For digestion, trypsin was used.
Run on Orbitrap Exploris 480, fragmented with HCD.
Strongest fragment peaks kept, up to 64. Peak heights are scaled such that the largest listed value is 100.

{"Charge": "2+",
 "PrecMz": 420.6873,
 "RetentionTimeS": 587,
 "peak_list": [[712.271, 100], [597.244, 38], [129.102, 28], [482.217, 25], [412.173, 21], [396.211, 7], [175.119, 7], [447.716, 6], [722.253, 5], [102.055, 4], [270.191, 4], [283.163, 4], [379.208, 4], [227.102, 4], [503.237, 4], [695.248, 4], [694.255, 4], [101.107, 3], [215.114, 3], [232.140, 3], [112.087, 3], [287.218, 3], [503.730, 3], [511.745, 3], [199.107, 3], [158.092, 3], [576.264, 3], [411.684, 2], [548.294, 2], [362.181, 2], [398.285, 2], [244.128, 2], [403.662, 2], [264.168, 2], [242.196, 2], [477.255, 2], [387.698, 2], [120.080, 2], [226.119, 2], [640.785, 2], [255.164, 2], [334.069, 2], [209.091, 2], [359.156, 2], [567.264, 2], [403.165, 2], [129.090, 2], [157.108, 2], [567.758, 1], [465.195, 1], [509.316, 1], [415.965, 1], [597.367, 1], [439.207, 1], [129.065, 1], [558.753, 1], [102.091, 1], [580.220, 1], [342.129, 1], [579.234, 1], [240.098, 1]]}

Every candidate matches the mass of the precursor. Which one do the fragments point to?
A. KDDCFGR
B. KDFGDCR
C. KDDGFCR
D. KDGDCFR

Final answer: A, KDDCFGR.

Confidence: very high
Ions assigned:
101.107 a1+
112.087 Imm-R-NH3
120.080 Imm-F
157.108 y1-H2O+
158.092 y1-NH3+
175.119 y1+
215.114 y2-NH3+
226.119 b2-H2O+
227.102 b2-NH3+
232.140 y2+
244.128 b2+
334.069 internal-DDC
342.129 b3-NH3+
359.156 b3+
362.181 y3-NH3+
379.208 y3+
411.684 precursor-H2O++
412.173 precursor-NH3++
465.195 y4-NH3+
482.217 y4+
579.234 y5-H2O+
580.220 y5-NH3+
597.244 y5+
694.255 y6-H2O+
695.248 y6-NH3+
712.271 y6+